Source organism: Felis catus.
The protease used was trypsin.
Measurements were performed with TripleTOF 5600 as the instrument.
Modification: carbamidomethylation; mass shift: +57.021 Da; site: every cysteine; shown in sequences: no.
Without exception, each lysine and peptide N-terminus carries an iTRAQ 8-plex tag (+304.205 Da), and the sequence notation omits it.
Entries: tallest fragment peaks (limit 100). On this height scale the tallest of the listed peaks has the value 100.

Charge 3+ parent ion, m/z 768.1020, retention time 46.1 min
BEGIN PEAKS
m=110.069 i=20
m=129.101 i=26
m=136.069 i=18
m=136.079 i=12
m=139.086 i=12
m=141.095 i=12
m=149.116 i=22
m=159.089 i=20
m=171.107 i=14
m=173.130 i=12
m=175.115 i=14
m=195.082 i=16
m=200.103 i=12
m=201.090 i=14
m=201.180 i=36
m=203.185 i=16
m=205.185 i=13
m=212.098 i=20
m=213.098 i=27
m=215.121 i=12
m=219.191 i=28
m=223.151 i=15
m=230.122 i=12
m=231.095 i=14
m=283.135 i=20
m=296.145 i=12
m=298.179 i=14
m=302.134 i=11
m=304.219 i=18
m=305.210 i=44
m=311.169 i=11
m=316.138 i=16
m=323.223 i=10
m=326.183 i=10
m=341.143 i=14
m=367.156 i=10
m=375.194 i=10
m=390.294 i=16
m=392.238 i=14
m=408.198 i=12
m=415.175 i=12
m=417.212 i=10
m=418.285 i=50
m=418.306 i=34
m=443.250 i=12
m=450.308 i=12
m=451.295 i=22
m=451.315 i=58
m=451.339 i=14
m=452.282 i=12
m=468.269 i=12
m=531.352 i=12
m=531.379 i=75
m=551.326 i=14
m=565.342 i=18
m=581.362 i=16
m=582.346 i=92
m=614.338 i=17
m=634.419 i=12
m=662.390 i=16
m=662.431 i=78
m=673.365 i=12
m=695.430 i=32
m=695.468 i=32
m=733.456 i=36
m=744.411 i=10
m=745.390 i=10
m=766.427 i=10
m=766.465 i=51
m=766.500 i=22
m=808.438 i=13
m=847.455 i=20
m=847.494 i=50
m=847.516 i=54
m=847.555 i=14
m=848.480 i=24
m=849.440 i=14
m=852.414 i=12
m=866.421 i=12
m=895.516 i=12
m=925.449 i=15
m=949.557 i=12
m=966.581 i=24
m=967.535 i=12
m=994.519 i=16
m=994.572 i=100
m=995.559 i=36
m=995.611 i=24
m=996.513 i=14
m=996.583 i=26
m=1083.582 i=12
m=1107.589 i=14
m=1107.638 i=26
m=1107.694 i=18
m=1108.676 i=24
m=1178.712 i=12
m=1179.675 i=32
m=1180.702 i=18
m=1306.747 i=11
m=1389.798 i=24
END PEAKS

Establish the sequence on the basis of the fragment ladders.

In neutral form, the 3+ precursor at m/z 768.1020 has a mass of 2301.284 Da.

Here is the y series, read from the C-terminus and starting from water plus a proton (19.018):
y1 451.315: +432.297 = K(+304.21)
y3 695.430: +244.115 = possibly F + P, or L/I + M
y4 766.465: +71.035 = A
y5 895.516: +129.051 = E
y6 996.583: +101.067 = T
Last y ion to MH+: 1305.71 = an unassigned stretch

Here is the b series, read from the N-terminus and starting from a proton (1.007):
b2 531.379: +530.372 = a gap consistent with L/I + L/I, after taking off the terminal +304.21
b3 662.431: +131.052 = M
b4 733.456: +71.025 = A
b5 847.494: +114.038 = N
b6 994.572: +147.078 = F
b7 1107.638: +113.066 = L/I
b9 1306.747: +199.109 = possibly A + Q

So far the sequence reads [gap 530.372]MANFL[gap 199.109]TEA[gap 244.115]K, with masses in place of the unread parts. Read L as L or I.

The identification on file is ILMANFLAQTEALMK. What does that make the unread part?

[iTRAQ8plex]-IL accounts for the 530.372 gap (calc. 530.373).
AQ accounts for the 199.109 gap (calc. 199.096).
LM accounts for the 244.115 gap (calc. 244.125).
Total: 2301.305 Da calculated, 2301.284 Da from the precursor.

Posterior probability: 99%
Matched peaks:
- internal-TEA, 302.134
- intact tag, 305.210
- a1, 390.294
- y1, 451.315
- b2, 531.379
- y2-NH3, 565.342
- a3, 634.419
- b3, 662.431
- y3, 695.430
- b4, 733.456
- y4, 766.465
- b5, 847.494
- y5, 895.516
- b6, 994.572
- y6, 996.583
- y7-NH3, 1107.589
- b7, 1107.638
- b8, 1178.712
- b9, 1306.747
- b10-H2O, 1389.798